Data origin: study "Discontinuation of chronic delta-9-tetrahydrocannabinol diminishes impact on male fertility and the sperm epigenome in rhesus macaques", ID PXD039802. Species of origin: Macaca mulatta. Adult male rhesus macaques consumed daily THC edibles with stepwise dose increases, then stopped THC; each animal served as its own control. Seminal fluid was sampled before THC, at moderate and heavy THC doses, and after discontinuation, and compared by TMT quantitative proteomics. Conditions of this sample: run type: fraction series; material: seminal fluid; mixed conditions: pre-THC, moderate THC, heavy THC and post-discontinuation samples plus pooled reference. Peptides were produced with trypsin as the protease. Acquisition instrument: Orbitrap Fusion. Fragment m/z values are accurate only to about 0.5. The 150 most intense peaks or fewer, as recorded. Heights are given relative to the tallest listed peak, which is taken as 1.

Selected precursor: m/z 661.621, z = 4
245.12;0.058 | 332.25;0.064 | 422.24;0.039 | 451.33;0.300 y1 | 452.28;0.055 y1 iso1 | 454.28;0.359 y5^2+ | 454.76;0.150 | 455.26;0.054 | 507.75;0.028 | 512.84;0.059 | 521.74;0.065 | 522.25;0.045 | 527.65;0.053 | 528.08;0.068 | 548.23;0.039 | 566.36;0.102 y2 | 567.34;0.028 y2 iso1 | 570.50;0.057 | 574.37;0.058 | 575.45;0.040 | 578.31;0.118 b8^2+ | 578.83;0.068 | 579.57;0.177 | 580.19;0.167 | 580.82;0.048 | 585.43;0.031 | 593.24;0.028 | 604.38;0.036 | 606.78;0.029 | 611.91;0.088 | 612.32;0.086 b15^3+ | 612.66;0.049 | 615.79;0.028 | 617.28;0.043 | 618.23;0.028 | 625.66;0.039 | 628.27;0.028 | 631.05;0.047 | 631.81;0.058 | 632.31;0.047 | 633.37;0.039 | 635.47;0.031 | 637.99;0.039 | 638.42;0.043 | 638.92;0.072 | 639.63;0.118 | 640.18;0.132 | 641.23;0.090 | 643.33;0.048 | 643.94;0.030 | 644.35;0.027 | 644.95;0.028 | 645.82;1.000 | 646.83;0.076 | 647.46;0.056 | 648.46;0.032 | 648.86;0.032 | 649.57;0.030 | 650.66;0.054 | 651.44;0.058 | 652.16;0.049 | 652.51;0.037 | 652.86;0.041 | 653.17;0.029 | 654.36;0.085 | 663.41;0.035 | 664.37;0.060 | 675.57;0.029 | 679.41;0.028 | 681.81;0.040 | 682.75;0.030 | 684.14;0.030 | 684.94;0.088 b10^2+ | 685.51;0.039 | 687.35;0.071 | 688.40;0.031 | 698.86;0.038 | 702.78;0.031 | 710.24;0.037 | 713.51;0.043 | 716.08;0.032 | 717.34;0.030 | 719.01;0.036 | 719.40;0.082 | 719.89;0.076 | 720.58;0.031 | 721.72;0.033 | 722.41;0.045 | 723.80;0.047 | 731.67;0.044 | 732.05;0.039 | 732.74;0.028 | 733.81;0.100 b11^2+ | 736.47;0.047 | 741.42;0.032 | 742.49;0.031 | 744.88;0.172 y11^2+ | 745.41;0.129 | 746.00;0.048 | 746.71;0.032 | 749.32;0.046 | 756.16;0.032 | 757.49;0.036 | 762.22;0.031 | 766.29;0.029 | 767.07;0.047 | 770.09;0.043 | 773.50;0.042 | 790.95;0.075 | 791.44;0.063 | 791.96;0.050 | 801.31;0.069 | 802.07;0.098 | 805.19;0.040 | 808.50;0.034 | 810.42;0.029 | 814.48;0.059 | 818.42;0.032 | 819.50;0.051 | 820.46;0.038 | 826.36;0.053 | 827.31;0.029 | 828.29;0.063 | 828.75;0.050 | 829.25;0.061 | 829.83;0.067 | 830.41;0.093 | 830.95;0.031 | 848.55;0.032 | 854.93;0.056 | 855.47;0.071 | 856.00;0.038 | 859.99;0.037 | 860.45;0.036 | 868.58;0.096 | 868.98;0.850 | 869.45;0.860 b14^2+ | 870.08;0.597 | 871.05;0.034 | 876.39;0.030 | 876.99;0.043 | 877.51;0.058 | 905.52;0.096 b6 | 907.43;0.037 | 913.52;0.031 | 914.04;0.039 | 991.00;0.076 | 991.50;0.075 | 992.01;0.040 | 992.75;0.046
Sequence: [TMTpro]-AVVLMSHLGRPDGVPM[Oxidation]PDK[TMTpro]
Probability correct: 99%
Modifications: a TMTpro tag on the N-terminus, oxidation on M16 and a TMTpro tag on K19
Molecular formula: C104[13C]14H197N27[15N]4O32S2
Observed mass: 2642.455 Da